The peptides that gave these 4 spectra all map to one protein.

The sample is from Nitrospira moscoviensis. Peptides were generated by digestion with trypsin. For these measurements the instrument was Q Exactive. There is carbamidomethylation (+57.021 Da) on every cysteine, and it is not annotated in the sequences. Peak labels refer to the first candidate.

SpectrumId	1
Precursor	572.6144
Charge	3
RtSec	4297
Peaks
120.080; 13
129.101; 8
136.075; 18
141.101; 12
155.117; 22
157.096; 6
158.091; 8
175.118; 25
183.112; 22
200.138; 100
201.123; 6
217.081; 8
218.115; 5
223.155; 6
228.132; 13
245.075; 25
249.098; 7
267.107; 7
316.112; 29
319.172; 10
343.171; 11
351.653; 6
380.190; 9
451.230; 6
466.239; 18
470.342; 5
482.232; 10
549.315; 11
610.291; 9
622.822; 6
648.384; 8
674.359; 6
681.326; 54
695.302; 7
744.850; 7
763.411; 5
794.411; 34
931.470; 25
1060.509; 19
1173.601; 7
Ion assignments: 175.118 -> y(1) +R | 319.172 -> y(3) +GS | 482.232 -> y(4) +Y | 610.291 -> y(5) +Q | 681.326 -> y(6) +A | 794.411 -> y(7) +I | 931.470 -> y(8) +H | 466.239 -> y(8)++ | 1060.509 -> y(9) +E | 1173.601 -> y(10) +L | 622.822 -> y(11)++ +A | 744.850 -> y(13)++ +DE | 228.132 -> b(2) +NI | 158.091 -> y(1)-NH3 | 200.138 -> a(2) | 217.081 -> int. DE-CO | 245.075 -> int. DE | 249.098 -> int. EH-H2O | 267.107 -> int. EH | 316.112 -> int. DEA | 380.190 -> int. LEH | 451.230 -> int. ALEH | 136.075 -> imm Y
Call: NIDEALEHIAQYGSR - 0.99

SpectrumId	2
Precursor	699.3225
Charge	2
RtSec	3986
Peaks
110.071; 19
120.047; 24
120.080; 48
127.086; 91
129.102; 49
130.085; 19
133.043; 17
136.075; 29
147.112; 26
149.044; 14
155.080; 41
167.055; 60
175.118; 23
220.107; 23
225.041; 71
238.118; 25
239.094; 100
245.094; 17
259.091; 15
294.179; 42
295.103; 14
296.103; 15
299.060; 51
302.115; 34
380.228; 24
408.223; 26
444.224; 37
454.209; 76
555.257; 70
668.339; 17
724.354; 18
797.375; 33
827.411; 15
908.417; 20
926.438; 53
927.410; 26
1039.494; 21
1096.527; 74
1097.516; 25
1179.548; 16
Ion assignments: 147.112 -> y(1) +K | 294.179 -> y(2) +F | 454.209 -> y(3) +C | 555.257 -> y(4) +T | 668.339 -> y(5) +L | 797.375 -> y(6) +E | 1096.527 -> y(9) +GLE | 155.080 -> b(2) +GP | 302.115 -> b(3) +M(+15.99) | 129.102 -> y(1)-H2O | 130.085 -> y(1)-NH3 | 908.417 -> y(7)-H2O | 238.118 -> b(3)-CH4SO | 408.223 -> b(5)-CH4SO | 127.086 -> a(2) | 245.094 -> int. PM(+15.99) | 259.091 -> int. EE | 120.080 -> imm F | 133.043 -> imm C(cam)
Call: GPM(+15.99)GLEELTCFK - 0.99

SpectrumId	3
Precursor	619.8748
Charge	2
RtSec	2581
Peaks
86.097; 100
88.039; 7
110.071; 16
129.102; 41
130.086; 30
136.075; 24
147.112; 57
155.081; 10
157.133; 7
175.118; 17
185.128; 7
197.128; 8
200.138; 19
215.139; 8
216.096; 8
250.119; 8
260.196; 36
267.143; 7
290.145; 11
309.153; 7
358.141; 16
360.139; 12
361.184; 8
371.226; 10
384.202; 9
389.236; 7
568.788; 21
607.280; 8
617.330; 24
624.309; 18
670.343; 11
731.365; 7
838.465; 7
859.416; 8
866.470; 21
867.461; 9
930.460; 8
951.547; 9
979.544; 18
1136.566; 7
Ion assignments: 147.112 -> y(1) +K | 260.196 -> y(2) +L | 670.343 -> b(6) | 384.202 -> b(7)++ +P | 866.470 -> b(8) +V | 979.544 -> b(9) +L | 129.102 -> y(1)-H2O | 130.086 -> y(1)-NH3 | 197.128 -> int. VP | 86.097 -> imm L/I | 88.039 -> imm D
Call: ADREVVPVLLK - 0.99

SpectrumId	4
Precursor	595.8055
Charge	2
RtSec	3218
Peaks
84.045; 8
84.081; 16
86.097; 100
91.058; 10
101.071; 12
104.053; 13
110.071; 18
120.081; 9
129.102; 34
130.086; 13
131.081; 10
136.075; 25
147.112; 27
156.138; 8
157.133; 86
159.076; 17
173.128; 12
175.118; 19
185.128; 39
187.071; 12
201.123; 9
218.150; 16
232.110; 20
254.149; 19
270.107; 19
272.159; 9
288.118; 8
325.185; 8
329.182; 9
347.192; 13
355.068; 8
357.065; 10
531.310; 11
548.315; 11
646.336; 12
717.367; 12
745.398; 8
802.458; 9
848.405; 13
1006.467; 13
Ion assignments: 147.112 -> y(1) +K | 218.150 -> y(2) +A | 347.192 -> y(3) +E | 531.310 -> y(5) +AL | 646.336 -> y(6) +D | 717.367 -> y(7) +A | 848.405 -> y(8) +M | 1006.467 -> y(10) +SA | 185.128 -> b(2) +AL | 272.159 -> b(3) +S | 129.102 -> y(1)-H2O | 130.086 -> y(1)-NH3 | 201.123 -> y(2)-NH3 | 329.182 -> y(3)-H2O | 254.149 -> b(3)-H2O | 325.185 -> b(4)-H2O | 157.133 -> a(2) | 131.081 -> int. SA-CO | 159.076 -> int. SA | 187.071 -> int. AD | 84.045 -> imm E-H2O | 84.081 -> imm K-NH3 | 86.097 -> imm L/I | 104.053 -> imm M
Call: ALSAMADALEAK - 0.99

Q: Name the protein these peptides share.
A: Gamma-glutamyl phosphate reductase (proA, A0A0K2GFW8).

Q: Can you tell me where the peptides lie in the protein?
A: ALSAMADALEAK (51-62), ADREVVPVLLK (203-213), NIDEALEHIAQYGSR (345-359), GPMGLEELTCFK (415-426).

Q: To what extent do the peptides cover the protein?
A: They cover 50 of 437 residues (11%).